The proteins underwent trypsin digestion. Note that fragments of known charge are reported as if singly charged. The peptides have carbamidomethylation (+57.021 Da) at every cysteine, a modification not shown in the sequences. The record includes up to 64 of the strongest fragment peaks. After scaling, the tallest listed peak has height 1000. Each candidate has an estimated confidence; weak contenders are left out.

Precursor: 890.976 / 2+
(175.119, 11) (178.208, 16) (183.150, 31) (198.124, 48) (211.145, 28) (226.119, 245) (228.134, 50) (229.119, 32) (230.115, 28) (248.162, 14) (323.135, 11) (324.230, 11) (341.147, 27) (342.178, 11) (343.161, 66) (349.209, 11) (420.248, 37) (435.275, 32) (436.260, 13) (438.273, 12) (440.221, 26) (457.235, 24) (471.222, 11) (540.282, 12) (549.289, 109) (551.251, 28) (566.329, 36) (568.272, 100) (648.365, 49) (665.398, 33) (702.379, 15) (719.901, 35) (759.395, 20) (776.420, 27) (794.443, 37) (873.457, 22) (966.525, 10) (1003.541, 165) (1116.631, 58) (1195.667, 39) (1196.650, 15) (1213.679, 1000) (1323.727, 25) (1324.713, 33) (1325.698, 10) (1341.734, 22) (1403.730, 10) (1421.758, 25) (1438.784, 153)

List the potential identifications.
GGIDPQPIINQVEATTK
Estimated confidence: very high

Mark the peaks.
183.15 internal-PI-CO; 198.12 internal-PQ-CO; 211.15 internal-PI; 226.12 internal-PQ; 228.13 b3; 229.12 internal-ID; 248.16 y2; 324.23 internal-PII; 341.15 internal-DPQ; 342.18 internal-NQV; 343.16 b4; 349.21 y3; 420.25 y4; 438.27 internal-PIIN; 440.22 b5; 471.22 internal-NQVE; 540.28 a6; 549.29 y5; 551.25 b6-NH3; 566.33 internal-PIINQ; 568.27 b6; 648.37 y6; 665.40 internal-PIINQV; 719.90 y13++; 759.40 y7-NH3; 776.42 y7; 1003.54 y9; 1116.63 y10; 1195.67 y11-H2O; 1196.65 y11-NH3; 1213.68 y11; 1323.73 y12-H2O; 1324.71 y12-NH3; 1341.73 y12; 1421.76 y13-NH3; 1438.78 y13

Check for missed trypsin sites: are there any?
Zero.